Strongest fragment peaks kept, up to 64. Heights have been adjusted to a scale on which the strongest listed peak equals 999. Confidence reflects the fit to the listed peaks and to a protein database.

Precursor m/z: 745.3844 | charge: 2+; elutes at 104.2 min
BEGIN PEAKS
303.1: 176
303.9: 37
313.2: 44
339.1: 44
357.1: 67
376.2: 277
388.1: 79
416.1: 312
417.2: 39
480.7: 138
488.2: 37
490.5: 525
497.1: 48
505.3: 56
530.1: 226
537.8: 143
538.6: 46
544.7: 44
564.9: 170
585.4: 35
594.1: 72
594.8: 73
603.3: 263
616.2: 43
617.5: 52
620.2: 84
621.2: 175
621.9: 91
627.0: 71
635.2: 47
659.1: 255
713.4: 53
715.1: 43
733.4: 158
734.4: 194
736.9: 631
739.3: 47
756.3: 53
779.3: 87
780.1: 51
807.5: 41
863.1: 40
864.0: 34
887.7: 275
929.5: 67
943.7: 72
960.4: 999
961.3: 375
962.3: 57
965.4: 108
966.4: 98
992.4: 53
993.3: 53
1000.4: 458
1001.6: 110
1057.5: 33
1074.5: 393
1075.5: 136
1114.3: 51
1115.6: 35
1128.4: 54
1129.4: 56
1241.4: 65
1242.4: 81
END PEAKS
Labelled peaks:
960.4 y6
1000.4 b8
1074.5 y7
961.3 y6 13C
416.1 b3
376.2 y1
603.3 y3
659.1 y9++
530.1 b4
734.4 y4
303.1 b2
537.8 y7++
480.7 y6++
1075.5 y7 13C
1001.6 b8 13C
388.1 a3
756.3 b6
739.3 b6-NH3
417.2 b3 13C
1057.5 y7-NH3
Leading candidate: (ac)-MEINPEMLNK(tmt) - secure, 99%
Modifications: acetylation on the N-terminus and a TMT 6/10/11-plex tag on K10
Chemical formula: C61[13C]4H109N14[15N]O20S2
Precursor mass error: +1.6 ppm
Bonds covered: 8 of 9
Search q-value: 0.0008
Measured neutral mass: 1488.754 Da

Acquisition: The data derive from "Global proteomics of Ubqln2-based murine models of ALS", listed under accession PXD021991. The study's record names Homo sapiens and Mus musculus. For digestion, trypsin was used. Precursor fragmentation: CID. MS2 resolution: low (0.5 m/z tolerance).